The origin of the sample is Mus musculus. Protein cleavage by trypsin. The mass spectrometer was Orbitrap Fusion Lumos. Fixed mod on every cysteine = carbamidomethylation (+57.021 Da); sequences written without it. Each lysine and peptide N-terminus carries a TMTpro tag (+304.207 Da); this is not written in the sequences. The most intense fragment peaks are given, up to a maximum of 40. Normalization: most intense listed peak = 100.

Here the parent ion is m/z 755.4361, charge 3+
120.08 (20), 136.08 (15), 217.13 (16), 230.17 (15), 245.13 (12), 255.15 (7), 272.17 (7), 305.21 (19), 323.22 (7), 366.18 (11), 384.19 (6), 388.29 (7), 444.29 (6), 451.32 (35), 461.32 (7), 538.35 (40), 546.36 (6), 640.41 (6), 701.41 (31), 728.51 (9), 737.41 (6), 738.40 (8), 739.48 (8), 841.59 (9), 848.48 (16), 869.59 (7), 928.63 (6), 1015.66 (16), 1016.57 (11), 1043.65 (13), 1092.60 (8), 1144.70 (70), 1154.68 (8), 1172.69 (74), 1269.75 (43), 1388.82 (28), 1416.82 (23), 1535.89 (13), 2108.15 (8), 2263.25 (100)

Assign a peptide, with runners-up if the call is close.
RPVVISSEPFFYSK
Estimated confidence: 99%

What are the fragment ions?
120.08 is imm F, 136.08 is imm Y, 217.13 is int(PF-CO), 245.13 is int(PF), 305.21 is intact tag, 451.32 is y1, 461.32 is b1, 538.35 is y2, 640.41 is b3-NH3, 701.41 is y3, 739.48 is b4-NH3, 841.59 is a5, 848.48 is y4, 869.59 is b5, 1015.66 is a7, 1043.65 is b7, 1092.60 is y6, 1144.70 is a8, 1154.68 is b8-H2O, 1172.69 is b8, 1269.75 is b9, 1388.82 is a10, 1416.82 is b10

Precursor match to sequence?
The computed m/z is 755.4360; the error is therefore +0.1 ppm.

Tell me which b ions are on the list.
b1, b5, b7, b8, b9 and b10.